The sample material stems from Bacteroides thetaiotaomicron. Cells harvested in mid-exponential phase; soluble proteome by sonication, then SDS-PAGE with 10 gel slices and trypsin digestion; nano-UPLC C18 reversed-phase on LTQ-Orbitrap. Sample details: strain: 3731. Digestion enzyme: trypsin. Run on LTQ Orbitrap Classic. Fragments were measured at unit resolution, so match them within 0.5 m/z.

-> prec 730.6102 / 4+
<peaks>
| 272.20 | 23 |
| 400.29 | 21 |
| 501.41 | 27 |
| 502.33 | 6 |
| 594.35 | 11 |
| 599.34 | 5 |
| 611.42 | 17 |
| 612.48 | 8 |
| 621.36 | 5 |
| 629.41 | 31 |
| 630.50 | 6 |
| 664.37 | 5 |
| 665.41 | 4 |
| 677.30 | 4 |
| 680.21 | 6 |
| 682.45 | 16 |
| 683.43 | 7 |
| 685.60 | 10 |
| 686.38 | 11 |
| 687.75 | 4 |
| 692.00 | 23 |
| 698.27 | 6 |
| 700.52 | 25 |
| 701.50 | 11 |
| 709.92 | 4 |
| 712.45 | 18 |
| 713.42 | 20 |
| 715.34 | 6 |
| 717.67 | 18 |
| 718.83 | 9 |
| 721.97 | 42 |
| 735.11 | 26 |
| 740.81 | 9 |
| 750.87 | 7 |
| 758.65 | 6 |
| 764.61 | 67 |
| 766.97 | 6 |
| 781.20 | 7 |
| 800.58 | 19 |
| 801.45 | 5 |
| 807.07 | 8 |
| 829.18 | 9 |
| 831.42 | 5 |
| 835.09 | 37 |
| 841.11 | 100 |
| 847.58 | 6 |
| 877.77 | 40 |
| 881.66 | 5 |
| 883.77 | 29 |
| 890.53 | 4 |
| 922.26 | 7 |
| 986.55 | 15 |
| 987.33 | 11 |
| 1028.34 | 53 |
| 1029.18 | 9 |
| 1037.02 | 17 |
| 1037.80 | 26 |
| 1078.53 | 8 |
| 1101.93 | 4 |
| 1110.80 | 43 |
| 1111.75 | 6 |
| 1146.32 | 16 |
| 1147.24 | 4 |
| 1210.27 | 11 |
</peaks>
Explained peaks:
m/z 272.20: y2 +PR
m/z 400.29: y3 +Q
m/z 501.41: y4 +T
m/z 629.41: y5 +Q
m/z 700.52: y6 +A
m/z 847.58: y7 +F
m/z 682.45: b7
m/z 1078.53: b11
m/z 685.60: b13^2 +YQ
m/z 750.87: b14^2 +M
m/z 800.58: b15^2 +V
m/z 922.26: b17^2 +KD
m/z 986.55: b18^2 +E
m/z 1037.02: b19^2 +T
m/z 1110.80: b20^2 +F
m/z 1146.32: b21^2 +A
m/z 1210.27: b22^2 +Q
m/z 611.42: y5-H2O
m/z 766.97: y13-H2O^2
m/z 664.37: b7-H2O
m/z 890.53: b9-H2O
m/z 1028.34: b19-H2O^2
m/z 502.33: y4 iso1
m/z 630.50: y5 iso1
m/z 701.50: y6 iso1
Likeliest peptide: IPDGPTTPEVAYQMVKDETFAQTQPR, probable, 90%
Modified residues: none | Elemental formula: C128H199N33O43S | Theoretical neutral mass: 2918.4120 Da | Error: -0.1 ppm | Bonds covered: 13 of 25 | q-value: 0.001 | Precursor neutral mass: 2918.412 Da